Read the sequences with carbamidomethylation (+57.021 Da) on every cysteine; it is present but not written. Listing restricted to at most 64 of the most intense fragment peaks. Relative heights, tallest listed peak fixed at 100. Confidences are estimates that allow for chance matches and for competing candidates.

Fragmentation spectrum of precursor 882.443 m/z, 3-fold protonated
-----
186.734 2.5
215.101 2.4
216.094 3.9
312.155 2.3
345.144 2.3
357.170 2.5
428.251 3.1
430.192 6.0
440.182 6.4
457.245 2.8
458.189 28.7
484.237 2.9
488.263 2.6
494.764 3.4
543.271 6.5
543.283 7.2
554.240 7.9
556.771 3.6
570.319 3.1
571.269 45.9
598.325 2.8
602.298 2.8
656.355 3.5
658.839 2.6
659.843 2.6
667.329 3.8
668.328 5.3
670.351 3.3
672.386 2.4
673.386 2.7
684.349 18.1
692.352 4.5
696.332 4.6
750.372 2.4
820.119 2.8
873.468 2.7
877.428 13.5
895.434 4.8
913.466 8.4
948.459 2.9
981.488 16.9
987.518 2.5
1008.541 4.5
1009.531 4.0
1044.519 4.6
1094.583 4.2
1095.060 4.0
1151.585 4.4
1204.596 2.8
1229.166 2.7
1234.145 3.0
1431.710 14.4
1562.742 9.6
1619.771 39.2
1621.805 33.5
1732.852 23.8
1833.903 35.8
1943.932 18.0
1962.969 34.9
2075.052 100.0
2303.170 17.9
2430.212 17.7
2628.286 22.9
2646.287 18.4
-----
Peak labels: y6 = 672.39, y9 +DSI = 987.52, y11++ +TD = 602.30, y12++ +L = 658.84, y13 +D = 1431.71, y14 +M = 1562.74, y15 +G = 1619.77, y16 +L = 1732.85, y17 +T = 1833.90, y18++ +Q = 981.49, y19 +L = 2075.05, y20++ +I = 1094.58, y21++ +N = 1151.59, b2 +DV = 215.10, b4 +EN = 458.19, b5 +I = 571.27, b6 +L = 684.35, b8 +QT = 913.47, y10-NH3++ = 543.27, y18-H2O = 1943.93, b4-H2O = 440.18, b5-NH3 = 554.24, b6-NH3 = 667.33, b8-H2O = 895.43, b9-H2O = 1008.54, b9-NH3 = 1009.53, a4 = 430.19
Peptide call: DVENILQTLGMDLTDDSIKGTPNR
P(correct): 99%
Molecular formula: C110H185N31O42S | Bond coverage: 14 of 23 | Protein match: GTP cyclohydrolase 1 (folE, A5FHM7) | Residues: 43-66 | Observed mass: 2644.307 Da | Residues whose order the peaks leave open: D1-V2, T14-D15, D16-I18, K19-R24

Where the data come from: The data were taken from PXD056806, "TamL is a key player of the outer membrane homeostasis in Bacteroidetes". Organism(s): Flavobacterium johnsoniae. The sample: medium: CYE medium. Digestion of the proteins employed trypsin. Spectra from timsTOF Pro.